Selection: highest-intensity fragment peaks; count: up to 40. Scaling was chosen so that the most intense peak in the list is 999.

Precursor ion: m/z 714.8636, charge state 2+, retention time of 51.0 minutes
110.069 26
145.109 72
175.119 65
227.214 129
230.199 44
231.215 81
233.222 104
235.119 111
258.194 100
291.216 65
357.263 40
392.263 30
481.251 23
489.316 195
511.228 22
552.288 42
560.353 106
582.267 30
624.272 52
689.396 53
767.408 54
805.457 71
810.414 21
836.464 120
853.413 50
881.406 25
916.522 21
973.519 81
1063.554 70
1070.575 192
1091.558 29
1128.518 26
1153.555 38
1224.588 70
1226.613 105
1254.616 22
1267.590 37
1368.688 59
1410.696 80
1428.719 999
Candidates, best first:
1) (+144.10)-AAAEDSGLPLYR plus a sodium ion in place of a proton (+21.982 Da), site not determined, probability 0.40
Precursor neutral mass: 1427.713 Da
Peak identities:
m/z 175.12: y1
m/z 805.46: y7
m/z 624.27: b5
m/z 881.41: b8
m/z 1091.56: b10
m/z 1254.62: b11
m/z 853.41: a8
m/z 1063.55: a10
m/z 1226.61: a11
m/z 1428.72: parent
m/z 145.11: whole tag

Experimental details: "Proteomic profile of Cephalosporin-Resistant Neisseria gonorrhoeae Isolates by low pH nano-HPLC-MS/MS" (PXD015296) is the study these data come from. Sample species: Neisseria gonorrhoeae. The digestion used trypsin. Acquisition instrument: Q Exactive.